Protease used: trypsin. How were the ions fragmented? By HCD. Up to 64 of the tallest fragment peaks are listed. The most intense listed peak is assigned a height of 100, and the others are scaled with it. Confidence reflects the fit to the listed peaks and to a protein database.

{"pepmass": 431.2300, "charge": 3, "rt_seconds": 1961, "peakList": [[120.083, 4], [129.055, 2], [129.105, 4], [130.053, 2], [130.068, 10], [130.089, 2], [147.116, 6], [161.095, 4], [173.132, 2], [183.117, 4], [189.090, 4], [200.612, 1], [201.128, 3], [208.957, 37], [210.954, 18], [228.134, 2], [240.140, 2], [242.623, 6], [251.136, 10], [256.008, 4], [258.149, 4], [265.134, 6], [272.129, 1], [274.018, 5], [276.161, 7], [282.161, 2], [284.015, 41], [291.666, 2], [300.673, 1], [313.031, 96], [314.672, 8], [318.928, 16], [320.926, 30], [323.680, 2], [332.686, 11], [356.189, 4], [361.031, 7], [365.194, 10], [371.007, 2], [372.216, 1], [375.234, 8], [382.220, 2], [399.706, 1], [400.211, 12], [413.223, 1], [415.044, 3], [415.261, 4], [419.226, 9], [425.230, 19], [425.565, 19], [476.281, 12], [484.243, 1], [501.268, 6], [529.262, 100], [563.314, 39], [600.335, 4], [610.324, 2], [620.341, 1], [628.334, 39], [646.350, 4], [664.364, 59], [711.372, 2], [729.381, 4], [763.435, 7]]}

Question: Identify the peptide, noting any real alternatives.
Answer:
  RGWEVTSTVEK	0.99

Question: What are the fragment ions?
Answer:
y1-H2O 129.11
y1-NH3 130.09
y1 147.12
int TS-CO 161.10
int VT-CO 173.13
int VT-H2O 183.12
int TS 189.09
b3++ 200.61
int VT 201.13
y2-H2O 258.15
b4++ 265.13
y2 276.16
y5++ 282.16
b5++ 314.67
y6-H2O++ 323.68
y6++ 332.69
b6-H2O++ 356.19
b6++ 365.19
y3 375.23
y7++ 382.22
b7-H2O++ 399.71
precursor-H2O+++ 425.23
precursor-H2O+++ isotope 425.57
y4 476.28
a4 501.27
b4 529.26
y5 563.31
a5 600.34
b5-H2O 610.32
b5 628.33
y6-H2O 646.35
y6 664.36
b6-H2O 711.37
b6 729.38
y7 763.44